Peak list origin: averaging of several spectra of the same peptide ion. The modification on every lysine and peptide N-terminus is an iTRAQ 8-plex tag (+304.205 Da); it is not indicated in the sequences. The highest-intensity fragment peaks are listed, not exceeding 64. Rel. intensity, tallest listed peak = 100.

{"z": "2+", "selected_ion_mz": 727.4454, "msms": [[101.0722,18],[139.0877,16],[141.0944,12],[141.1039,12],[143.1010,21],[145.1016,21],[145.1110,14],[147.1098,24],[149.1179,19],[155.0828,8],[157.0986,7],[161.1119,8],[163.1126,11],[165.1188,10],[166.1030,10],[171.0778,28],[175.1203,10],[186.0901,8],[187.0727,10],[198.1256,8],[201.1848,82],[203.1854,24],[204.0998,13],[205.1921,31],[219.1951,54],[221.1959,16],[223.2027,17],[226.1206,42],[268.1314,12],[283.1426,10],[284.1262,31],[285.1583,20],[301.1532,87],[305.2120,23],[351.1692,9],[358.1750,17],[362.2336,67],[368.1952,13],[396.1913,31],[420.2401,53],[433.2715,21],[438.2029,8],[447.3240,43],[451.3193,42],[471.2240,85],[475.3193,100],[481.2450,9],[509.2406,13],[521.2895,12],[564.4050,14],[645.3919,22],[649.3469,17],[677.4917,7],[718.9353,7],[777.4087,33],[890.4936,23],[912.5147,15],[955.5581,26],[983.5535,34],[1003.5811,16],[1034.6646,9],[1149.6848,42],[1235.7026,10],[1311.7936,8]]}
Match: DTQQLLK
How sure: confident
Modifications: only the fixed ones
Molecular formula: C50[13C]14H112N16[15N]2O19
Theoretical neutral mass: 1452.8762 Da
Matched intensity: 18%
Backbone bonds with an ion: 6 of 6
Taxon: Escherichia coli
Order not shown by the fragments: none
Fragment ions: imm Q 101.0722, whole tag 305.2120, b1 420.2401, y1 451.3193, b2 521.2895, y2 564.4050, b3 649.3469, y3 677.4917, parent-NH3^2 718.9353, b4 777.4087, b5 890.4936, b6 1003.5811, y6 1034.6646

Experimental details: The material is from Escherichia coli. The peptide ions were fragmented by HCD.